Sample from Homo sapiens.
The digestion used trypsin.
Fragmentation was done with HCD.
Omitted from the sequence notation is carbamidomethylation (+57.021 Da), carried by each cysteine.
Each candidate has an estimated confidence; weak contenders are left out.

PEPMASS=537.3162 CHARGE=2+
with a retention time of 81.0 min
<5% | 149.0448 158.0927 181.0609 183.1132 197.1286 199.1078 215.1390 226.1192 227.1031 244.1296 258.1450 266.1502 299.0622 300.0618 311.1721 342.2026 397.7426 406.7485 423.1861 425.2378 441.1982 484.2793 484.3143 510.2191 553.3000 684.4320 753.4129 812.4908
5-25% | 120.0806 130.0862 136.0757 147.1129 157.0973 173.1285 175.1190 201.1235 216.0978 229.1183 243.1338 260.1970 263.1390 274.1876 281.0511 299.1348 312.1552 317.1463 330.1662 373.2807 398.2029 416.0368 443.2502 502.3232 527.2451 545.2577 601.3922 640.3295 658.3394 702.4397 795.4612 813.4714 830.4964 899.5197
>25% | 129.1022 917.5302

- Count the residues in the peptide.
  Number of residues: 9.

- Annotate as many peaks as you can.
  129.1022 → a(1)
130.0862 → y(1)-NH3
147.1129 → y(1)
157.0973 → b(1)
173.1285 → internal-TV-CO
183.1132 → internal-TV-H2O
201.1235 → internal-TV
215.1390 → internal-EI-CO
216.0978 → internal-SQ
226.1192 → b(2)-H2O
229.1183 → internal-VE
243.1338 → internal-EI
244.1296 → b(2)
260.1970 → y(2)
299.1348 → internal-SQT-H2O
312.1552 → internal-TVE-H2O
317.1463 → internal-SQT
330.1662 → internal-TVE
342.2026 → internal-VEI
373.2807 → y(3)
406.7485 → y(7)-H2O²⁺
443.2502 → internal-TVEI
484.3143 → y(4)-H2O
502.3232 → y(4)
601.3922 → y(5)
684.4320 → y(6)-H2O
702.4397 → y(6)
812.4908 → y(7)-H2O
813.4714 → y(7)-NH3
830.4964 → y(7)
899.5197 → y(8)-H2O
917.5302 → y(8)

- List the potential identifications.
  * (+43.01)-ISQTVEILK (prob. 99%)

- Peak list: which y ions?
  y1, y2, y3, y4, y5, y6, y7 and y8.